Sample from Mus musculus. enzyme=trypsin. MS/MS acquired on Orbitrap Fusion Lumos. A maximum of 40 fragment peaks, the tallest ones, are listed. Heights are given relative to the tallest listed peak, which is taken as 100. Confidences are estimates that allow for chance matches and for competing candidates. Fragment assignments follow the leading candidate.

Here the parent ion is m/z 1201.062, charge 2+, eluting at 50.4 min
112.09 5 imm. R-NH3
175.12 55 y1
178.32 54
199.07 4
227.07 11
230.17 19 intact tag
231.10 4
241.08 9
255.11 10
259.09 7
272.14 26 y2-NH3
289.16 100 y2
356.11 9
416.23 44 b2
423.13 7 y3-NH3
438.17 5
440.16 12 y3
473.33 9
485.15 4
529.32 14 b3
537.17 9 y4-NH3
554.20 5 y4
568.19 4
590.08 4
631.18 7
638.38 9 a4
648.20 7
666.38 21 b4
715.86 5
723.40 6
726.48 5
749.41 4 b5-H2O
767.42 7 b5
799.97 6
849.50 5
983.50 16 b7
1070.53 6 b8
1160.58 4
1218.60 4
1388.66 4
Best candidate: [TMT6plex]-ADIHTTDSFSTLTVENC[Trioxidation]NR - strong
Modified residues: a TMT 6/10/11-plex tag on the N-terminus and trioxidation on C17
Chemical formula: C95[13C]4H158N27[15N]O39S
Share of listed intensity explained: 66%
Backbone bonds with an ion: 10 of 18
Taxon: Mus musculus
Order not shown by the fragments: A1-D2, T6-D7, F9-E15